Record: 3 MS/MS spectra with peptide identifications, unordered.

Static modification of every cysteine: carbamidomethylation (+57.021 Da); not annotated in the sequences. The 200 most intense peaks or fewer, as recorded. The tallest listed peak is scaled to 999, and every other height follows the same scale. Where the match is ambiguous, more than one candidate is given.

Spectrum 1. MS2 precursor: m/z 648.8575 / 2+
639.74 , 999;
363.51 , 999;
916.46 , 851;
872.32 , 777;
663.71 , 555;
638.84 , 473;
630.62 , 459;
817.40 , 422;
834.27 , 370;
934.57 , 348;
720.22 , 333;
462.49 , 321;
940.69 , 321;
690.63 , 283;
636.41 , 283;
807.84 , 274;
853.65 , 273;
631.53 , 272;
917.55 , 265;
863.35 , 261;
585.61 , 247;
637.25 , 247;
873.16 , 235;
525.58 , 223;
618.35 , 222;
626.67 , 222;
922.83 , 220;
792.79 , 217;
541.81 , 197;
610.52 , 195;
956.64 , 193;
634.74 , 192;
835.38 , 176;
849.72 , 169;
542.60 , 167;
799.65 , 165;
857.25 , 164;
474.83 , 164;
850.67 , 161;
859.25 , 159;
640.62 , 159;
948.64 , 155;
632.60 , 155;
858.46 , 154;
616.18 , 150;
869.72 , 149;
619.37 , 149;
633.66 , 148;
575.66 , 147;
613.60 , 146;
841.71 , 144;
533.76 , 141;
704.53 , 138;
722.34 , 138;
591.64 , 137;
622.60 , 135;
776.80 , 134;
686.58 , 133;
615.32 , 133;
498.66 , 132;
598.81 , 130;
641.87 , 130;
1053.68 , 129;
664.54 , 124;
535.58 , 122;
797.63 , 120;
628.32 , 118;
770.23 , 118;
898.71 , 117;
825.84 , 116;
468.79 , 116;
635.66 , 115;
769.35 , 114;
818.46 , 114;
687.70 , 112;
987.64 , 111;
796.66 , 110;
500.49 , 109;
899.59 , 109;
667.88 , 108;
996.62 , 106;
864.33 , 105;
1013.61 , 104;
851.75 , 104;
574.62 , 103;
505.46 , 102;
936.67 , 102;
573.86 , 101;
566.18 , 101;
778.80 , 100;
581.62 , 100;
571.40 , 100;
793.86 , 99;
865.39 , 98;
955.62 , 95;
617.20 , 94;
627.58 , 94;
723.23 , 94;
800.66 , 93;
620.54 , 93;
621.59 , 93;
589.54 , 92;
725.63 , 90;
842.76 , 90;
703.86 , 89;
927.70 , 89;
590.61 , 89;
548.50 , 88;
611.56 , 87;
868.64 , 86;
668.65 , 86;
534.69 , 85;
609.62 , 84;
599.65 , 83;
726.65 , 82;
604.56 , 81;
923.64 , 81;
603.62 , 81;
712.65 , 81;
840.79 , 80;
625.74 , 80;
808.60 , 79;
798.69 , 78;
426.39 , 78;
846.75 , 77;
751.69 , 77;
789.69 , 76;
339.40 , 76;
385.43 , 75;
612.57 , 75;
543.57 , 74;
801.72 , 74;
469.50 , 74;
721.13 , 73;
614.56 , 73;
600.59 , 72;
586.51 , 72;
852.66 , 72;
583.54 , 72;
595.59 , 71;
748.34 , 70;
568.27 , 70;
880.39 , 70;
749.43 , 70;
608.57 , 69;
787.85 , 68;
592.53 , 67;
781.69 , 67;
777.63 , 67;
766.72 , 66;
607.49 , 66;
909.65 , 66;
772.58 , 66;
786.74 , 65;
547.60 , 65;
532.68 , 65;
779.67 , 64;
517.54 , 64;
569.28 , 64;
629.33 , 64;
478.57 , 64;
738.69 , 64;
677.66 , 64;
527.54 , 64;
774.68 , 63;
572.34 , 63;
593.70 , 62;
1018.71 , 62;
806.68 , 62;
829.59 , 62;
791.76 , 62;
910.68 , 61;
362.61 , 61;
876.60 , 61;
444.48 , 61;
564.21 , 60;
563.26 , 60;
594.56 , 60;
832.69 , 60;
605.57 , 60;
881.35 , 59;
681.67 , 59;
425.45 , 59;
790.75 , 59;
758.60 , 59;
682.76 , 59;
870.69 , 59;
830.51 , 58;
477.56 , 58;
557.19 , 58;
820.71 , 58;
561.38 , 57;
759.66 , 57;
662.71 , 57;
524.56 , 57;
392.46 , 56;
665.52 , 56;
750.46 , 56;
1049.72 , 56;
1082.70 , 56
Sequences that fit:
1) ENLSYDLVPLK(+6.02), 99%
Theoretical neutral mass: 1295.7068 Da | Intensity explained: 15% | Cleavages seen: 7 of 10
Fragment annotation: y3 (363.51), y4 (462.49), y6 (690.63), y7 (853.65), y8 (940.69), y9 (1053.68), b5 (607.49), b6 (722.34), b8 (934.57), b4-H2O (426.39), b9-H2O (1013.61), parent-H2O(2+) (639.74)

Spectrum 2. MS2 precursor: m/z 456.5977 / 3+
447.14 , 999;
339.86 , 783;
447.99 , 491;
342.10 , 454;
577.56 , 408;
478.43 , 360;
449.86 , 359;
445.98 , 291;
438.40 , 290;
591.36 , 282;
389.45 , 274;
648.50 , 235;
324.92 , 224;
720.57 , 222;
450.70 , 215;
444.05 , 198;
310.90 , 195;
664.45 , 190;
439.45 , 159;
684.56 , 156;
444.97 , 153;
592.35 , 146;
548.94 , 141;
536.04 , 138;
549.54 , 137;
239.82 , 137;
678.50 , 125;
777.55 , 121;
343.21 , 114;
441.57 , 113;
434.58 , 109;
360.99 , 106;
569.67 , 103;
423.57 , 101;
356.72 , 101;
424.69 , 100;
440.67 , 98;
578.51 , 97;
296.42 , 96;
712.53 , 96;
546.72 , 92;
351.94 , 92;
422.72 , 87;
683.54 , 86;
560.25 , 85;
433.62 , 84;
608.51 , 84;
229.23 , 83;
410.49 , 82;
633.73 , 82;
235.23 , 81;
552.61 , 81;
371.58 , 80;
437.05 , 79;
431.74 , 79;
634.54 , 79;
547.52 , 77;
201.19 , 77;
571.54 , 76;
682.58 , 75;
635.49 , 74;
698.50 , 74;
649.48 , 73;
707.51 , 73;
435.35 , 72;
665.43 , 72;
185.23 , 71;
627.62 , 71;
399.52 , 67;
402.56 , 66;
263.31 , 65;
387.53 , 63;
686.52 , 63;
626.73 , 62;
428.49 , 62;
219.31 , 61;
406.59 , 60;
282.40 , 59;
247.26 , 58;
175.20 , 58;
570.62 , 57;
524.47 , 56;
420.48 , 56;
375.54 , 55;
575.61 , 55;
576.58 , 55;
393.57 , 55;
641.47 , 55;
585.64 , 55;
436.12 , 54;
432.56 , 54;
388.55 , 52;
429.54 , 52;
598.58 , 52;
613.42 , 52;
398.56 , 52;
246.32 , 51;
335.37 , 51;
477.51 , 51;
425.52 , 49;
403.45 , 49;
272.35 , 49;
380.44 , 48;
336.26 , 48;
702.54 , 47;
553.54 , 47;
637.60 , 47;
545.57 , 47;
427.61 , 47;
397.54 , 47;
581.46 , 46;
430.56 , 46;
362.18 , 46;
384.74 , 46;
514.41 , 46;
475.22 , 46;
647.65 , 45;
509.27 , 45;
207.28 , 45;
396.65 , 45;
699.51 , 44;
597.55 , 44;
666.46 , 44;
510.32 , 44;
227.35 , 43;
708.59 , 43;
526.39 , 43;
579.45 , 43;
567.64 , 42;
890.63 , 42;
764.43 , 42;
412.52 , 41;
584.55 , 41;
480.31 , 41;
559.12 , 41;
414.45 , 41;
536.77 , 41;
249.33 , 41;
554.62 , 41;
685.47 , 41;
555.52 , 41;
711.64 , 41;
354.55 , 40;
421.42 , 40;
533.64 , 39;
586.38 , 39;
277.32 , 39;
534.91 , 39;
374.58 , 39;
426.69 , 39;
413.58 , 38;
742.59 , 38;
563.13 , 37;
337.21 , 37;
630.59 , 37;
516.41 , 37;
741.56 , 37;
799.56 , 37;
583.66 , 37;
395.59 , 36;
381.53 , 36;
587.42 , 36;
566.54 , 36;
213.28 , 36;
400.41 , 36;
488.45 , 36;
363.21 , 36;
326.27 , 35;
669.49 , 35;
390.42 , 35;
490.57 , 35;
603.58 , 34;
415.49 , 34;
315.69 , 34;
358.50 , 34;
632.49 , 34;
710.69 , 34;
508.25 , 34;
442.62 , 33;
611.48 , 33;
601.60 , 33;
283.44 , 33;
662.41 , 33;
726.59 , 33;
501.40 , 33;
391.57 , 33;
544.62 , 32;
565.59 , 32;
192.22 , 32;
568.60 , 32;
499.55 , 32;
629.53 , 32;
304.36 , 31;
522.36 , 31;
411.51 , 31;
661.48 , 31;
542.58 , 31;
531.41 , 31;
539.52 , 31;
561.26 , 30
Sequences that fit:
1) GK(+6.02)VEEVELPVEK(+6.02), 95%
Theoretical neutral mass: 1366.7747 Da | Intensity explained: 16% | Cleavages seen: 6 of 11
Fragment annotation: y4 (478.43), y5 (591.36), y5(2+) (296.42), y6 (720.57), y6(2+) (360.99), y7(2+) (410.49), b2 (192.22), b5 (549.54), b6 (648.50), b6(2+) (324.92), b7 (777.55), b7(2+) (389.45), b8 (890.63), b8(2+) (445.98), b11(2+) (608.51), y5 13C (592.35), b6 13C (649.48)

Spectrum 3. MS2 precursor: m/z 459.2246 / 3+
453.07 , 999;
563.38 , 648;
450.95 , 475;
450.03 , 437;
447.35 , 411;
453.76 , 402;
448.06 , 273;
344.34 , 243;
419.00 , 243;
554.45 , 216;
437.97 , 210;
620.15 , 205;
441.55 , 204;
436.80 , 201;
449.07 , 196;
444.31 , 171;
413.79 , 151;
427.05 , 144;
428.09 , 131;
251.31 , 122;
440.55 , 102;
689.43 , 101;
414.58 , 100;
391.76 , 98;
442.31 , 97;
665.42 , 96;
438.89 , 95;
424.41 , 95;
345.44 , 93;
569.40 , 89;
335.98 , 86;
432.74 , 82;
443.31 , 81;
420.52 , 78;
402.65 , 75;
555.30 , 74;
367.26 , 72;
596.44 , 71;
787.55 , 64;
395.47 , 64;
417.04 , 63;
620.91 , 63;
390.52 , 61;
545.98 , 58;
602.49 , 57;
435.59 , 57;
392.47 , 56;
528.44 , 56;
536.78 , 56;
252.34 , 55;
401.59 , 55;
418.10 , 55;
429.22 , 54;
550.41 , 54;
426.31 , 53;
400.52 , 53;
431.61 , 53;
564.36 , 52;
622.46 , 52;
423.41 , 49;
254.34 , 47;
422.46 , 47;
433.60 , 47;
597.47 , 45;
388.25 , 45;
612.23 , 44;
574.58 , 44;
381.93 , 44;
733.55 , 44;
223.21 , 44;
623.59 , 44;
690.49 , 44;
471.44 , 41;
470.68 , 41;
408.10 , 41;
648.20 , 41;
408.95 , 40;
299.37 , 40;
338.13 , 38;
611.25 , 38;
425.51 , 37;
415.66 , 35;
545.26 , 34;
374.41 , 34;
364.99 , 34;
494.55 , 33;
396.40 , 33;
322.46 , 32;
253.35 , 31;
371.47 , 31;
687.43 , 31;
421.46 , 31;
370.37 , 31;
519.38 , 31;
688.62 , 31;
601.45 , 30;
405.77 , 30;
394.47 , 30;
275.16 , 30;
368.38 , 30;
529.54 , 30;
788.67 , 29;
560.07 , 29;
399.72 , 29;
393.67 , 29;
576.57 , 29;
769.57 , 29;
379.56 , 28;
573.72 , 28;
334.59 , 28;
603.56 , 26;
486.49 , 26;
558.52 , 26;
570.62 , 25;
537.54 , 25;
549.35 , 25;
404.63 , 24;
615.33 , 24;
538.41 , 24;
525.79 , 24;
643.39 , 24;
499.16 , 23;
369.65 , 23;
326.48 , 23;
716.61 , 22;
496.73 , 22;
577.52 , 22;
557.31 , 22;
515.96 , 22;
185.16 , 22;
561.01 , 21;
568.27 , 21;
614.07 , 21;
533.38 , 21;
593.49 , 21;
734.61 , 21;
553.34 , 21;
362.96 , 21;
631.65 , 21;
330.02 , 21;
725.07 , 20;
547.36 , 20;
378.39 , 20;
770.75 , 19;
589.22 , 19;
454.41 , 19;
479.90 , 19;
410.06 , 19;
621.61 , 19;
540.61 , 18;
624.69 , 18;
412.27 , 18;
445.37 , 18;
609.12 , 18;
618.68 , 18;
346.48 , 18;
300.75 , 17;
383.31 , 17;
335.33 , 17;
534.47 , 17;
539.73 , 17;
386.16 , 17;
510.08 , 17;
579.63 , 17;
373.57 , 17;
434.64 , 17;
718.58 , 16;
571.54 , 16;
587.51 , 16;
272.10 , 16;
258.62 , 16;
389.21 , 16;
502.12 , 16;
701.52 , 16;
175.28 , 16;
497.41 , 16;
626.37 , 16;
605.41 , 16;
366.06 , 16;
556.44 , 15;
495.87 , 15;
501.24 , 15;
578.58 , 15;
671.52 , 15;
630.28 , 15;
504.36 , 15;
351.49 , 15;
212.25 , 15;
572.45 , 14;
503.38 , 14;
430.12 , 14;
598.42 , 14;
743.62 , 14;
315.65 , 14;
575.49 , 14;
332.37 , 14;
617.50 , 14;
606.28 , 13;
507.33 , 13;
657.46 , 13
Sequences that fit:
1) HLHSVDHNHNR(+10.01), 99%
Theoretical neutral mass: 1374.6529 Da | Intensity explained: 17% | Cleavages seen: 6 of 10
Fragment annotation: y1 (185.16), y5(2+) (344.34), y7(2+) (450.95), y9(2+) (563.38), y10(2+) (620.15), b2 (251.31), b3 (388.25), b6 (689.43), b7(2+) or y10(3+) (413.79), b3 13C (389.21), b6 13C (690.49)

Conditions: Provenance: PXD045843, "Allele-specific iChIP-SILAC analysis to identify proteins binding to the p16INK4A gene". organism=Homo sapiens. SILAC heavy/light cells mixed, anti-FLAG iChIP, short SDS-PAGE cut into 6 gel pieces, in-gel trypsin digestion; nano-LC C18 reversed phase on LTQ Orbitrap Velos. Experimental condition: strain: HCT116; material: cells; treatment: anti-FLAG immunoprecipitation (iChIP of p16INK4A locus). The peptides come from proteins digested with trypsin. Acquired on LTQ Orbitrap Velos with CID. Fragment masses are of low resolution, good to about 0.5 m/z.